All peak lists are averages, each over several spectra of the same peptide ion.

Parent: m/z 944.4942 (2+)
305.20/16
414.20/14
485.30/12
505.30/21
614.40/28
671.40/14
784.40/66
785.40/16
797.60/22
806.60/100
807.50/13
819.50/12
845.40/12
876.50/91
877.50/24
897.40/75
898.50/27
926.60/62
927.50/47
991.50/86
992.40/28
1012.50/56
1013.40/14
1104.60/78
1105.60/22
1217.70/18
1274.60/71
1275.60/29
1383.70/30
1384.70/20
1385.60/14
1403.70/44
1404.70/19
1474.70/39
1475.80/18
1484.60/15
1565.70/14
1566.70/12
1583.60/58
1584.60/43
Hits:
1. YLHAEGLIDGSNITVTGK (99%)
Theoretical neutral mass: 1886.9738 Da; Intensity explained: 82%; Protein match: Dihydroxy-acid dehydratase, mitochondrial (SPAC17G8.06c, Q10318); Location: 367-384; Order not shown by the fragments: Y1-L2, S11-I13, T16-K18
Ions assigned:
305.20/16 [y3]
414.20/14 [b3]
485.30/12 [b4]
505.30/21 [y5]
614.40/28 [b5]
671.40/14 [b6]
784.40/66 [b7]
785.40/16 [b7 M+1]
797.60/22 [y16-H2O(2+)]
806.60/100 [y16(2+)]
807.50/13 [?]
819.50/12 [y8]
845.40/12 [?]
876.50/91 [y9]
877.50/24 [y9 M+1]
897.40/75 [b8]
898.50/27 [b8 M+1]
926.60/62 [?]
927.50/47 [?]
991.50/86 [y10]
992.40/28 [y10 M+1]
1012.50/56 [b9]
1013.40/14 [b9 M+1]
1104.60/78 [y11]
1105.60/22 [y11 M+1]
1217.70/18 [y12]
1274.60/71 [y13]
1275.60/29 [y13 M+1]
1383.70/30 [b13]
1384.70/20 [b13 M+1]
1385.60/14 [?]
1403.70/44 [y14]
1404.70/19 [y14 M+1]
1474.70/39 [y15]
1475.80/18 [y15 M+1]
1484.60/15 [b14]
1565.70/14 [b15-H2O]
1566.70/12 [b15-H2O M+1]
1583.60/58 [?]
1584.60/43 [?]

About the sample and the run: Species: Schizosaccharomyces pombe. Fragment ions were generated by CID. MS2 resolution: low (0.5 m/z tolerance).